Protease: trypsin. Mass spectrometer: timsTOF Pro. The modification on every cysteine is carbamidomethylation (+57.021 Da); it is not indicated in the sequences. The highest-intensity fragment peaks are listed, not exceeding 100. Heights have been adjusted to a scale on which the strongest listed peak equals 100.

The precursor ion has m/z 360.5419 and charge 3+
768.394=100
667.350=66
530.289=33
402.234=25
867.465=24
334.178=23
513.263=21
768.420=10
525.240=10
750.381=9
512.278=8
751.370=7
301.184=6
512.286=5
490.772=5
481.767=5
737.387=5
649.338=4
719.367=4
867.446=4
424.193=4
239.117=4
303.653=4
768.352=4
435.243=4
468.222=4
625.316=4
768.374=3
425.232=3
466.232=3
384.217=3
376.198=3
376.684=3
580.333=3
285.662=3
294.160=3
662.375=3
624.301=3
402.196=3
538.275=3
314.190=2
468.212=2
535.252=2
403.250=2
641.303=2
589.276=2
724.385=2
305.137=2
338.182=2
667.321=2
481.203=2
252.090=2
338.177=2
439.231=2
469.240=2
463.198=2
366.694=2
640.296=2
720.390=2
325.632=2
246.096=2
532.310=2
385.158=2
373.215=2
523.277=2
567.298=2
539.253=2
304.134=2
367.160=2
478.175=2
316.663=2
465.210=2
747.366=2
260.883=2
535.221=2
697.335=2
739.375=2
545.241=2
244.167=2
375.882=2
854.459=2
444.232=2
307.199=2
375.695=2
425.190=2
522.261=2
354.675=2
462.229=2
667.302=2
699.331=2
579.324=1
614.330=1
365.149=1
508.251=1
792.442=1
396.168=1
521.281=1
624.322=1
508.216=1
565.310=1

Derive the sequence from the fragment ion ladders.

Precursor record: m/z 360.5419 | charge 3+ | neutral mass 1078.604 Da.

Starting from water plus a proton (19.018), the y series reads from the C-terminus:
y2 244.167: +225.149 = a gap that fits K + P (order open)
y3 301.184: +57.017 = G
y4 402.234: +101.050 = T
y5 530.289: +128.055 = Q
y6 667.350: +137.061 = H
y7 768.394: +101.044 = T
y8 867.465: +99.071 = V
The gap from the last y ion to the whole peptide (MH+) is 212.15, which corresponds to a gap that fits L/I + V (order open)

Partial sequence: <212.15>VTHQTG<225.149>.

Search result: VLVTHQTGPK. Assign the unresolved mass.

The gap of 212.15 is VL, calculated 212.152.
The gap of 225.149 is PK, calculated 225.148.
Peptide mass: 1078.613 Da (calculated).

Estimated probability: 99%
What each peak is: 768.394 -> y7 | 667.350 -> y6 | 530.289 -> y5 | 402.234 -> y4 | 867.465 -> y8 | 334.178 -> y6++ | 513.263 -> y5-NH3 | 750.381 -> y7-H2O | 751.370 -> y7-NH3 | 301.184 -> y3 | 512.286 -> y5-H2O | 490.772 -> y9++ | 481.767 -> y9-H2O++ | 649.338 -> y6-H2O | 424.193 -> int HQTG | 425.232 -> y8-H2O++ | 384.217 -> y4-H2O | 338.182 -> int VTH | 244.167 -> y2 | 375.695 -> y7-H2O++